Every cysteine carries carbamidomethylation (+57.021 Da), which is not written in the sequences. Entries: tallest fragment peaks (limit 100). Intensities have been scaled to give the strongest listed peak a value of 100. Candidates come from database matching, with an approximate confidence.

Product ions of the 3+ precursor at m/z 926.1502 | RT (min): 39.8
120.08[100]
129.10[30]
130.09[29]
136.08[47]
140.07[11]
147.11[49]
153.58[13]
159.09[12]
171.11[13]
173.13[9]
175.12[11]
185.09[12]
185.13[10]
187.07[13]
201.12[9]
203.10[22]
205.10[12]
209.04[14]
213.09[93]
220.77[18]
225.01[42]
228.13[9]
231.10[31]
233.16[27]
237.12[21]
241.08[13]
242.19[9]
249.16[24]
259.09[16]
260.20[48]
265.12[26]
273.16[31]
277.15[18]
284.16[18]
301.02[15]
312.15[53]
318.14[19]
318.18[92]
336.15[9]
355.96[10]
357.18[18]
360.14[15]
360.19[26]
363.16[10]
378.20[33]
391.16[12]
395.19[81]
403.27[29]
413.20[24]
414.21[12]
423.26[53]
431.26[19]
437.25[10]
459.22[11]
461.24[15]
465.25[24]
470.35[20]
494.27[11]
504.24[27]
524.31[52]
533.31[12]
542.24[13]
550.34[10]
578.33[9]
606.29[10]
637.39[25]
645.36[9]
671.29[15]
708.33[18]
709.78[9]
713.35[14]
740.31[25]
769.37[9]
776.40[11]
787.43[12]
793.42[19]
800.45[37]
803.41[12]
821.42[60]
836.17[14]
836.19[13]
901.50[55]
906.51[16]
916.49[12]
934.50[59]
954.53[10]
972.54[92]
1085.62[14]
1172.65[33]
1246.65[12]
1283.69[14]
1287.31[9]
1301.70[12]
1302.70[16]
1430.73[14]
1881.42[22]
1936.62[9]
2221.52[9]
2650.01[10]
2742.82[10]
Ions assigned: y(1)+ 147.11, y(2)+ 260.20, y(3)+ 423.26, y(4)+ 524.31, y(5)+ 637.39, y(6)+ 800.45, y(7)+ 901.50, y(8)+ 972.54, y(9)+ 1085.62, y(10)+ 1172.65, y(11)+ 1301.70, y(12)+ 1430.73, b(2)+ 171.11, b(3)+ 318.18, b(4)+ 431.26, b(5)+ 578.33, b(8)+ 821.42, b(9)+ 934.50, y(1)-H2O+ 129.10, y(1)-NH3+ 130.09, y(2)-H2O+ 242.19, y(8)-H2O+ 954.53, y(11)-H2O+ 1283.69, b(8)-H2O+ 803.41, b(9)-H2O+ 916.49, a(4)+ 403.27, a(5)+ 550.34, a(8)+ 793.42, a(9)+ 906.51, int(VT-CO) 173.13, int(PD-CO) 185.09, int(LA) 185.13, int(GE) 187.07, int(VT) 201.12, int(TE-CO) 203.10, int(GF) 205.10, int(PD) 213.09, int(TE) 231.10, int(TY-CO) 237.12, int(EE-H2O) 241.08, int(YL-CO) 249.16, int(EE) 259.09, int(TY) 265.12, int(YL) 277.15, int(PDV) 312.15, int(ATY-H2O) 318.14, int(ATY) 336.15, int(GGEI) 357.18, int(TEE) 360.14, int(TYL-H2O) 360.19, int(TYL) 378.20, int(FGGE) 391.16, int(PDVT) 413.20, int(GFIF) 465.25, int(PDVTE) 542.24, int(PDVTEE) 671.29, imm(F) 120.08, imm(Y) 136.08, y(11)+ isotope 1302.70
First choice: IGFIFGGEIPDVTEESLATYLTYLK
Probability correct: 99%
Mods: none; Monoisotopic mass: 2775.4259 Da; Precursor mass error: +1.0 ppm; Source protein: Calcium binding protein (KsCSTR_19040, Q1Q2E2); Order not shown by the fragments: I1-G2, G6-E8, P10-T13

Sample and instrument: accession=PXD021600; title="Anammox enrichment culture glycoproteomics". Species in the dataset: Candidatus Kuenenia stuttgartensis and Candidatus Brocadia sapporoensis. The sample: material: enrichment culture biomass. Digested with trypsin. Instrument and fragmentation method: Q Exactive, HCD.